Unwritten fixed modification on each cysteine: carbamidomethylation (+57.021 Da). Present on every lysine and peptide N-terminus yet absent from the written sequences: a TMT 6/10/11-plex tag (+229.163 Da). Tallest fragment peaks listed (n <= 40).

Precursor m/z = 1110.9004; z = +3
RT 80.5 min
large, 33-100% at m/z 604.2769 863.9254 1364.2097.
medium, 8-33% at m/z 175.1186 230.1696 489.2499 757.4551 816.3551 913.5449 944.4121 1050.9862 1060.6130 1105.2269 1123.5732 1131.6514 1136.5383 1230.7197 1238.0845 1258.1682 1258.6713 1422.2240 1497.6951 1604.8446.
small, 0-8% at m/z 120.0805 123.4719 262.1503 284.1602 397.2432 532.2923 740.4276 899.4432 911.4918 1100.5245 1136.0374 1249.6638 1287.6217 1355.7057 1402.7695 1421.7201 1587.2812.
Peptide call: GSDDPDQIREGVLDAMGDVAFGVPSVIVSR
Match confidence: almost certain
Modified residues: only the fixed ones; Error: +0.9 ppm; Intensity explained: 92%; Bond coverage: 15 of 29; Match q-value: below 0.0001; Protein: Carboxylesterase 1F (Ces1f, Q91WU0); Location: 404-433; Species: Mus musculus; Measured neutral mass: 3329.679 Da; Order not fixed by the main ion series: G1-D3, P5-D6, I8-D14, G17-D18, P24-V28
Peaks accounted for: {"immonium F": 120.08, "y1": 175.12, "cleaved tag": 230.17, "y2": 262.15, "internal VPS": 284.16, "internal PSVI": 397.24, "b3": 489.25, "b4": 604.28, "y7-NH3": 740.43, "y7": 757.46, "b6": 816.36, "b14 2+": 863.93, "b15 2+": 899.44, "y9": 913.54, "b7": 944.41, "b18 2+": 1050.99, "y10": 1060.61, "b19 2+": 1100.52, "precursor-NH3 3+": 1105.23, "y11": 1131.65, "b20 2+": 1136.04, "b20 2+ isotope": 1136.54, "y12": 1230.72, "b22 2+": 1238.08, "y24-NH3 2+": 1249.66, "y24 2+": 1258.17, "y24 2+ isotope": 1258.67, "b23 2+": 1287.62, "y26-NH3 2+": 1355.71, "y26 2+": 1364.21, "y14": 1402.77, "y27 2+": 1421.72, "y27 2+ isotope": 1422.22, "y16": 1604.84}

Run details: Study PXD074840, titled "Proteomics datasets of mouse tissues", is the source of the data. The sample is from Mus musculus. Experimental condition: strain: C57BL/6N; sex: male and female mixed in TMT set. Proteolysis: trypsin. These are HCD spectra acquired on Orbitrap Exploris 240.